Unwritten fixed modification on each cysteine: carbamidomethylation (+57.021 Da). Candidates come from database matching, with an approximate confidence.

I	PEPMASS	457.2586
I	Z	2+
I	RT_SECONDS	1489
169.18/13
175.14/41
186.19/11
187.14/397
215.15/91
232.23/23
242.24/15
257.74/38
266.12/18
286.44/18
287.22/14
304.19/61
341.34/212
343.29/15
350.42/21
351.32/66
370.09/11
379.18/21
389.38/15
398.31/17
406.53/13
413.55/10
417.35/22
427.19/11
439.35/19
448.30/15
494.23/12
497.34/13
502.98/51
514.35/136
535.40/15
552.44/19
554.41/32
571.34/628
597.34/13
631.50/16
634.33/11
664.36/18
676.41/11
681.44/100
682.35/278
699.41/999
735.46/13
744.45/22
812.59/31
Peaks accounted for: 175.14 -> y1; 304.19 -> y2; 417.35 -> y3; 514.35 -> y4; 257.74 -> y4^2; 571.34 -> y5; 699.41 -> y6; 350.42 -> y6^2; 812.59 -> y7; 215.15 -> b2; 554.41 -> y5-NH3; 681.44 -> y6-H2O; 682.35 -> y6-NH3; 341.34 -> y6-H2O^2; 187.14 -> a2
Top hit: TLQGPIER (prob. 99%)
Modified residues: none | Mass error: -0.3 ppm | Bond coverage: 7 of 7 | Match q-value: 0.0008 | Observed mass: 912.503 Da | Order not fixed by the main ion series: none

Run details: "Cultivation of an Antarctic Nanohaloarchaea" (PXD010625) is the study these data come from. Conditions of this sample: run type: fraction series; organism: Candidatus Nanohaloarchaeum antarcticus with Halorubrum lacusprofundi (enrichment co-culture); material: cells (whole cell protein extract); extract: SDS-PAGE gel slice, in-gel trypsin digest; fraction: gel slice 175-315 kDa. Cleaved with trypsin. Instrument = Orbitrap Fusion Lumos. Fragment m/z values are accurate only to about 0.5.